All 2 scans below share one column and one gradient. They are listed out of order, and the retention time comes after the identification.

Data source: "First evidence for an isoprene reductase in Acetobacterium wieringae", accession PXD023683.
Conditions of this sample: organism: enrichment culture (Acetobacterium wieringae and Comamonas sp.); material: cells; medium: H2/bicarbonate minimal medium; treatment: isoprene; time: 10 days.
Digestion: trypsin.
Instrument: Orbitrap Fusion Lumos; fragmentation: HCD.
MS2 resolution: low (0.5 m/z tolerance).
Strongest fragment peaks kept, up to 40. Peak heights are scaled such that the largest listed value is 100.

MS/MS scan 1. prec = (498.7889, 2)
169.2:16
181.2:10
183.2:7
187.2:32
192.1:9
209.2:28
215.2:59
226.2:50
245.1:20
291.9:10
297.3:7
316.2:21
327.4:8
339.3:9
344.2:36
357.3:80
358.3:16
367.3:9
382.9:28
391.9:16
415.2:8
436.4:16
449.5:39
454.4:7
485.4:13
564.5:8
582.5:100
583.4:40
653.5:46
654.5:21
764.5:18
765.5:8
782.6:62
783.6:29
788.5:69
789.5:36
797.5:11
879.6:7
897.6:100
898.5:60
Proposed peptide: VDEAPKPLK, probability 99%
Assigned peaks: {"187.2": "a2", "215.2": "b2", "291.9": "y5++", "316.2": "a3", "327.4": "y6++", "339.3": "y3-H2O", "344.2": "b3", "357.3": "y3", "358.3": "y3 iso1", "382.9": "y7-H2O++", "391.9": "y7++", "415.2": "b4", "449.5": "y8++", "485.4": "y4", "564.5": "y5-H2O", "582.5": "y5", "583.4": "y5 iso1", "653.5": "y6", "654.5": "y6 iso1", "764.5": "y7-H2O", "782.6": "y7", "783.6": "y7 iso1", "879.6": "y8-H2O", "897.6": "y8", "898.5": "y8 iso1"}
Recorded at 27.9 min

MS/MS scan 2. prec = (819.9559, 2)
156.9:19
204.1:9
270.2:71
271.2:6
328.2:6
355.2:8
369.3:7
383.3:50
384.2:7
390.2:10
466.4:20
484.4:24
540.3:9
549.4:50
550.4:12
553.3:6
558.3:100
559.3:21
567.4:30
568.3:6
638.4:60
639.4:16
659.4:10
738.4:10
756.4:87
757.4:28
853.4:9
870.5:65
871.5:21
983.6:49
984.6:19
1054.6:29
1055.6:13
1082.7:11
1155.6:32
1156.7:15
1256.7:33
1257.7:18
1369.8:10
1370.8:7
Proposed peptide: [Carbamyl]-LILTTAINPTPAGEGK, probability 90%
Assigned peaks: {"156.9": "b1", "204.1": "y2", "270.2": "b2", "355.2": "a3", "383.3": "b3", "384.2": "b3 iso1", "390.2": "y4", "466.4": "b4-H2O", "484.4": "b4", "540.3": "y6-H2O", "558.3": "y6", "559.3": "y6 iso1", "567.4": "b5-H2O", "638.4": "b6-H2O", "639.4": "b6-H2O iso1", "659.4": "y7", "738.4": "y8-H2O", "756.4": "y8", "757.4": "y8 iso1", "853.4": "y9-NH3", "870.5": "y9", "871.5": "y9 iso1", "983.6": "y10", "984.6": "y10 iso1", "1054.6": "y11", "1055.6": "y11 iso1", "1155.6": "y12", "1156.7": "y12 iso1", "1256.7": "y13", "1257.7": "y13 iso1", "1369.8": "y14", "1370.8": "y14 iso1"}
Recorded at 41.7 min